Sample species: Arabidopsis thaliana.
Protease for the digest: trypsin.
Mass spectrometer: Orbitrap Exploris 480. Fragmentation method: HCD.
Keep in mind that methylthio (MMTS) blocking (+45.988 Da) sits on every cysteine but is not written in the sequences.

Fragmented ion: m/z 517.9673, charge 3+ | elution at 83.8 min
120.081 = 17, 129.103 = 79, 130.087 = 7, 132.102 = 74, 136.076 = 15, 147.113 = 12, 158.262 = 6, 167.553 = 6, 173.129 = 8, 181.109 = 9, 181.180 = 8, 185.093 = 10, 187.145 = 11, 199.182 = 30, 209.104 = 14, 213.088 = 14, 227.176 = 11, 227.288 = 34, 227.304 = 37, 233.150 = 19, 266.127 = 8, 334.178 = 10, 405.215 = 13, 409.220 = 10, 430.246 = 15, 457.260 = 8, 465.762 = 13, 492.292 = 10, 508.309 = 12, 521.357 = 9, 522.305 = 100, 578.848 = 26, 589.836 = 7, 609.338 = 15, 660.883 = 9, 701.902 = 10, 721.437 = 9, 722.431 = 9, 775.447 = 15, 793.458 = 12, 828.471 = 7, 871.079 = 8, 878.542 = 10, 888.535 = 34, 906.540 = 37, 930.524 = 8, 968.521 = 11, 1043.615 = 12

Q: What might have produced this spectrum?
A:
  ILAHGITSLHLYTL [99%]

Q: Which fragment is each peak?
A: y1 at 132.10, immonium Y at 136.08, int. AH-28 at 181.11, a2 at 199.18, int. AH at 209.10, b2 at 227.18, y2 at 233.15, int. AHG at 266.13, int. HGIT at 409.22, b5 at 492.29, b10(2+) at 522.31, b11(2+) at 578.85, b13-18(2+) at 701.90, b8-18 at 775.45, b8 at 793.46, y7-18 at 828.47, b9-18 at 888.54, b9 at 906.54

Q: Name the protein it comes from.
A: Methylenetetrahydrofolate reductase (NADH) 1 (MTHFR1, Q9SE60), residues 274 to 287; the same sequence is also encoded elsewhere (other genes: 1).

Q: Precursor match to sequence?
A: By calculation the m/z is 517.9680, which means an error of -1.3 ppm.

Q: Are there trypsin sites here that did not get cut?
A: No site was missed.

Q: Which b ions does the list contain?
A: b2, b5, b8, b9, b10 and b11.